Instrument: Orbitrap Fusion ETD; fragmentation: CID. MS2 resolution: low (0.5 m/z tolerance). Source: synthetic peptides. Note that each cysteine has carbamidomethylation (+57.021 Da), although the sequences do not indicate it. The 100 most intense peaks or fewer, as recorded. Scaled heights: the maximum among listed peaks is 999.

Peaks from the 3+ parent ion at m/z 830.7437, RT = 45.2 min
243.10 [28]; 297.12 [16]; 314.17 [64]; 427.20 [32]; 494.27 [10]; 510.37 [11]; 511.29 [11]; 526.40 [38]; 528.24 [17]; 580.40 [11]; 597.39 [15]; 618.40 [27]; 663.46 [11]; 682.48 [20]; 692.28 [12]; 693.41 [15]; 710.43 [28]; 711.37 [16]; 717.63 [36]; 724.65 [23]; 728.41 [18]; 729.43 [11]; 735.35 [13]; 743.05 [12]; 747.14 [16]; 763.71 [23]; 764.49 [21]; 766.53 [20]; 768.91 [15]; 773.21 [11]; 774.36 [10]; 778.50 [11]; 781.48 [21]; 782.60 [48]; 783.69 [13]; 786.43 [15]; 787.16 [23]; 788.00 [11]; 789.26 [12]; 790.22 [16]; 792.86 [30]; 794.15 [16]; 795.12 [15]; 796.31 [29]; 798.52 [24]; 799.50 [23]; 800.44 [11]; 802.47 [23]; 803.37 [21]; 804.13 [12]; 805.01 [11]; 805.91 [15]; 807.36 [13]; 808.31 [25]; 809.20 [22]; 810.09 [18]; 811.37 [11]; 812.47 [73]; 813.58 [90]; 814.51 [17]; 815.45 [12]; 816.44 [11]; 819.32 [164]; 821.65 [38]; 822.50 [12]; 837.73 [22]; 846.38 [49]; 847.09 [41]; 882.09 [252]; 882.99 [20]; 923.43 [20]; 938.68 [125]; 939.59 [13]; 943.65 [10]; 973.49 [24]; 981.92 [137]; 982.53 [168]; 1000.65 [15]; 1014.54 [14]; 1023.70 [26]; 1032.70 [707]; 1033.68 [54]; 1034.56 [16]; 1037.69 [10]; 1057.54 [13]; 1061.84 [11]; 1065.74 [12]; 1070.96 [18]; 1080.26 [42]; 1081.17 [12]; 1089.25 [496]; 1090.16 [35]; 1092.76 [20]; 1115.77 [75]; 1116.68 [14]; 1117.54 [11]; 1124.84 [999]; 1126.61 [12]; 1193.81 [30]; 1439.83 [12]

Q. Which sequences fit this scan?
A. NQALTSLAQEAQALKDEM(ox)DELR
Probability: 99%
Close rivals: none close

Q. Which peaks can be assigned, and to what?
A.
808.31,y6
526.40,y8^2+
618.40,y10^2+
682.48,y11^2+
846.38,y14^2+
882.09,y15^2+
938.68,y16^2+
981.92,y17^2+
1032.70,y18^2+
1089.25,y19^2+
1124.84,y20^2+
792.86,y21^3+
243.10,b2
314.17,b3
427.20,b4
710.43,b7-H2O
781.48,b8-H2O
711.37,b7-H2O iso1

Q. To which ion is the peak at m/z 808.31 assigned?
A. m/z 808.31: y6, the last 6 residues (EMDELR), charge 1+.

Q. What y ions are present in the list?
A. y6, y8, y10, y11, y14, y15, y16, y17, y18, y19, y20 and y21.